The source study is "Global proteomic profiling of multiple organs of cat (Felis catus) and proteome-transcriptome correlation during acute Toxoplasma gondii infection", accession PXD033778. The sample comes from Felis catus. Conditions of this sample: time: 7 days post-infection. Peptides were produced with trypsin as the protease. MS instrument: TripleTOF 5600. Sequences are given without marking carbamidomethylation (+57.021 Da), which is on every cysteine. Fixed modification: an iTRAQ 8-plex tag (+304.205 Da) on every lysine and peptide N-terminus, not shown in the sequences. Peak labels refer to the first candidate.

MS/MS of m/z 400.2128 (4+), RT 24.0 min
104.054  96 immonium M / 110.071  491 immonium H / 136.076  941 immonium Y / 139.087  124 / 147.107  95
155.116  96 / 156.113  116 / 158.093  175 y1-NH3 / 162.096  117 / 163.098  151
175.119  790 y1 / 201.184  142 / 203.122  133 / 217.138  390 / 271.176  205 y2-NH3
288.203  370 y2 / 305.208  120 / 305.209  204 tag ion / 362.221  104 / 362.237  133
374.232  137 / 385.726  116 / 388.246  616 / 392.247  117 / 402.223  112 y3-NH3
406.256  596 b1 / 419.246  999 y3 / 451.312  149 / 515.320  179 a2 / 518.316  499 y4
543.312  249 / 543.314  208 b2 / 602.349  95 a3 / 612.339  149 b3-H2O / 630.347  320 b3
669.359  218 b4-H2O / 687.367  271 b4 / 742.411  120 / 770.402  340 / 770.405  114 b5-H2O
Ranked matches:
1) THSGTYEVMLR, probability 0.99
Modifications: only the fixed ones; Error: -1.0 ppm; Cleavages seen: 8 of 10; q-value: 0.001; Source protein: Myosin binding protein C3 (MYBPC3, A0ABI7YZK1); Position in protein: 1037-1047; Species: Felis catus; Measured neutral mass: 1596.822 Da